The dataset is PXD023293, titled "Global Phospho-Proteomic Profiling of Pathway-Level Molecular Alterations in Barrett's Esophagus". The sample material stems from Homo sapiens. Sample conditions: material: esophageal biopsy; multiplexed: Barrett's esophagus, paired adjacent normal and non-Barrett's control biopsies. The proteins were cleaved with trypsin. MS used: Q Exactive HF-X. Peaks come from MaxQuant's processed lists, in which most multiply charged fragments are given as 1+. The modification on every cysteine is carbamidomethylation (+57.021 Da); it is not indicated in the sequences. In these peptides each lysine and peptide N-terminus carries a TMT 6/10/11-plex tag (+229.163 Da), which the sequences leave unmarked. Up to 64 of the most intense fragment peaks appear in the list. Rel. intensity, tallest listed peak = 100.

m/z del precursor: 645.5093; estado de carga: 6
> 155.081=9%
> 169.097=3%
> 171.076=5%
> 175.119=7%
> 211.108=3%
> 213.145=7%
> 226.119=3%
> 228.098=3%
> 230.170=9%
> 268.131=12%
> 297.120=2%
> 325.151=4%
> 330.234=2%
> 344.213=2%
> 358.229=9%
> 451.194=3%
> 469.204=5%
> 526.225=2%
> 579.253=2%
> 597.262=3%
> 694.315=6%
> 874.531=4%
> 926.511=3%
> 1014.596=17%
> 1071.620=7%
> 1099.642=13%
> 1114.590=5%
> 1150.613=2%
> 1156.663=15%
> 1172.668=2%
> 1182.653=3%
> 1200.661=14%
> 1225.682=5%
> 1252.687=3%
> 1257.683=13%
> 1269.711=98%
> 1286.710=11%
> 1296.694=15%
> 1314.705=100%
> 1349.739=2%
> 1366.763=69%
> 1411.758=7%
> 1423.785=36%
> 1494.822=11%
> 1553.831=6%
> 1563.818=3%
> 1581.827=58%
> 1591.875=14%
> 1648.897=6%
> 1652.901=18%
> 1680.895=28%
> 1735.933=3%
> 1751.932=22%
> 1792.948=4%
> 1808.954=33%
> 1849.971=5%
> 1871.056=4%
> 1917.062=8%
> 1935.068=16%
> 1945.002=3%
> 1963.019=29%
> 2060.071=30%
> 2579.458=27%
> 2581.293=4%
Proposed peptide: GAP[+15.9949]GEKGEGGPP[+15.9949]GVAGPP[+15.9949]GGSGPAGPP[+15.9949]GPQGVKGER
Certainty: 0.70
Neutral mass: 3867.012 Da
Matched peaks:
155.08,GP internal
169.10,PA internal
171.08,P[+15.9949]G internal
175.12,y1
211.11,PP[+15.9949] internal
226.12,PQ internal
228.10,P[+15.9949]GG internal
230.17,whole tag
268.13,GPP[+15.9949] internal
325.15,GGPP[+15.9949] internal
330.23,a2
358.23,b2
469.20,PP[+15.9949]GGSG internal
874.53,y6
1014.60,b6
1071.62,b7
1099.64,y8
1156.66,y9
1172.67,a8
1182.65,b8-H2O
1200.66,b8
1252.69,y10-NH3
1257.68,b9
1269.71,y10
1286.71,a10
1296.69,b10-H2O
1314.71,b10
1349.74,y11-NH3
1366.76,y11
1411.76,b11
1423.79,y12
1494.82,y13
1553.83,a13
1563.82,b13-H2O
1581.83,b13
1591.88,y14
1648.90,y15
1652.90,a14
1680.90,b14
1735.93,y16
1751.93,b15
1792.95,y17
1808.95,b16
1849.97,y18
1945.00,y19-H2O
1963.02,y19
2060.07,y20
2581.29,b26-H2O